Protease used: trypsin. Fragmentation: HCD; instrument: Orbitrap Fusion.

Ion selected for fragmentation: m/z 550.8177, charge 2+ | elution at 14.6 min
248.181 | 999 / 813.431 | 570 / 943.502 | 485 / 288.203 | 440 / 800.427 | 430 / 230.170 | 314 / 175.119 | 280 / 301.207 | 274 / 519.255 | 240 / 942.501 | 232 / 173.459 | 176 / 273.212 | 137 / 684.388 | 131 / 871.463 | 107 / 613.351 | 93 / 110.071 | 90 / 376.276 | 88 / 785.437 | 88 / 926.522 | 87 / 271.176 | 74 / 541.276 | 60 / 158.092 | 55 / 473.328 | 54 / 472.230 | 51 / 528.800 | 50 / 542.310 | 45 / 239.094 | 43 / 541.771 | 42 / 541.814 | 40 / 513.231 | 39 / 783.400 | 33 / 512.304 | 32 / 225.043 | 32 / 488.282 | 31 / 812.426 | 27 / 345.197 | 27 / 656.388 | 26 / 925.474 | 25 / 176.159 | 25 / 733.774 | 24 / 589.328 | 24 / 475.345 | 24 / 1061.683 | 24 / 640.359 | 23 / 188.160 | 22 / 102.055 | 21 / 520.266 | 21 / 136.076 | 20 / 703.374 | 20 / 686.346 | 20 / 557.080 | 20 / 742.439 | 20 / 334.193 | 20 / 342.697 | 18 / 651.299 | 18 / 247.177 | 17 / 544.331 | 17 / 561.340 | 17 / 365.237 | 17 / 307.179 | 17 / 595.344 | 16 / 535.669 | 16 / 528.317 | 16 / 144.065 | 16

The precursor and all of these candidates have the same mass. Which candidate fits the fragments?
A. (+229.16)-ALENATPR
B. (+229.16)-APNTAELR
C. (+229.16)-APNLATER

Candidate B. Matched b and y ion counts: 4 for A, 12 for B and 7 for C.

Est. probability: 0.99
Assignments: immonium E (102.055), y1-NH3+ (158.092), y1+ (175.119), intact tag (230.170), y2-NH3+ (271.176), a1+ (273.212), y2+ (288.203), b1+ (301.207), y4+ (488.282), b3+ (512.304), int PNTAE (513.231), precursor-H2O++ (541.814), precursor-H2O++ isotope (542.310), y5+ (589.328), b4-H2O+ (595.344), b4+ (613.351), b5+ (684.388), y6-NH3+ (686.346), y6+ (703.374), y7-NH3+ (783.400), a6+ (785.437), y7+ (800.427), b6+ (813.431), b7+ (926.522)